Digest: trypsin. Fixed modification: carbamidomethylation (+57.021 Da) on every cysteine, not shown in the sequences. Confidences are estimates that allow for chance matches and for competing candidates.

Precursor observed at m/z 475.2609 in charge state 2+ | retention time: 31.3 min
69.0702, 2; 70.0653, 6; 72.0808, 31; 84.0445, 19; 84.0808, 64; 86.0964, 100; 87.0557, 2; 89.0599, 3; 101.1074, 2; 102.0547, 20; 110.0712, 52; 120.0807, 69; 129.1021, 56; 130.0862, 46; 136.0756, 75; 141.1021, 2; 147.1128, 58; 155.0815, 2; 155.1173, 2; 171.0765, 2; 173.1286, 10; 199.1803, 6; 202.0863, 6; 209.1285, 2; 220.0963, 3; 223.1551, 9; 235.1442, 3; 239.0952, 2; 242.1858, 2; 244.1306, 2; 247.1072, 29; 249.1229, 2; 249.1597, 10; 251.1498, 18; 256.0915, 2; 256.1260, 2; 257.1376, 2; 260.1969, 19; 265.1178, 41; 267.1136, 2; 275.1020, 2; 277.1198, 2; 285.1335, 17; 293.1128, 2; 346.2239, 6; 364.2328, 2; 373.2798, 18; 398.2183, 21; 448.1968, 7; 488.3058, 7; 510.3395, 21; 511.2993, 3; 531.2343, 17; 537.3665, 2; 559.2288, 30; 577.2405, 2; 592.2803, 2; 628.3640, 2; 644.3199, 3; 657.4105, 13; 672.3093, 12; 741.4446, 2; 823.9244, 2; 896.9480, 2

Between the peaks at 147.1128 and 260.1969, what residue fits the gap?
Between the peaks lies a gap of 113.0841, matching leucine or isoleucine (L/I), for which the residue mass is 113.0841.

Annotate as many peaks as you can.
y1 at 147.1128, y2 at 260.1969, y3 at 373.2798, y4 at 510.3395, y5 at 657.4105, b2 at 293.1128, b4 at 577.2405, y1-H2O at 129.1021, y1-NH3 at 130.0862, y2-H2O at 242.1858, b2-H2O at 275.1020, b4-H2O at 559.2288, b5-H2O at 672.3093, a1 at 102.0547, a2 at 265.1178, internal-HL-CO at 223.1551, internal-HL at 251.1498, internal-FH-CO at 257.1376, internal-FH at 285.1335, internal-HLL at 364.2328, internal-FHL at 398.2183, internal-YFH at 448.1968, internal-FHLL at 511.2993, immonium E-H2O at 84.0445, immonium K-NH3 at 84.0808, immonium L/I at 86.0964, immonium K at 101.1074, immonium H at 110.0712, immonium F at 120.0807, immonium Y at 136.0756

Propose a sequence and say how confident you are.
EYFHLLK 0.98

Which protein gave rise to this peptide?
Tryptophan synthase beta chain (trpB, A0AAE7P5X7, Helicobacter pylori), residues 42 to 48.